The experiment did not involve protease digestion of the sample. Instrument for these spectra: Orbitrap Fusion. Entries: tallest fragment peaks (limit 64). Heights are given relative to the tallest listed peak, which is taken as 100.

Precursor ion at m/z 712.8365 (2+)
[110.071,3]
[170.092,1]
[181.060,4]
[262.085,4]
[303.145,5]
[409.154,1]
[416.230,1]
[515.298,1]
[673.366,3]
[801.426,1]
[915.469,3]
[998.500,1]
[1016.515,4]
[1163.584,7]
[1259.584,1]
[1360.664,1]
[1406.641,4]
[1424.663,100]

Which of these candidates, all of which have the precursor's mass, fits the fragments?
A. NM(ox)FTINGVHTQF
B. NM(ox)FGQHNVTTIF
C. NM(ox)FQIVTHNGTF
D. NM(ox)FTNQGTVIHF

Option: D; peptide: NM(ox)FTNQGTVIHF. b and y ions matched to peaks: 6 for A, 6 for B, 5 for C and 11 for D.

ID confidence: 0.99
Fragment assignments: 303.145 = y2, 416.230 = y3, 515.298 = y4, 673.366 = y6, 801.426 = y7, 915.469 = y8, 1016.515 = y9, 1163.584 = y10, 262.085 = b2, 409.154 = b3, 1259.584 = b11, 998.500 = y9-H2O, 1424.663 = precursor, 110.071 = imm(H)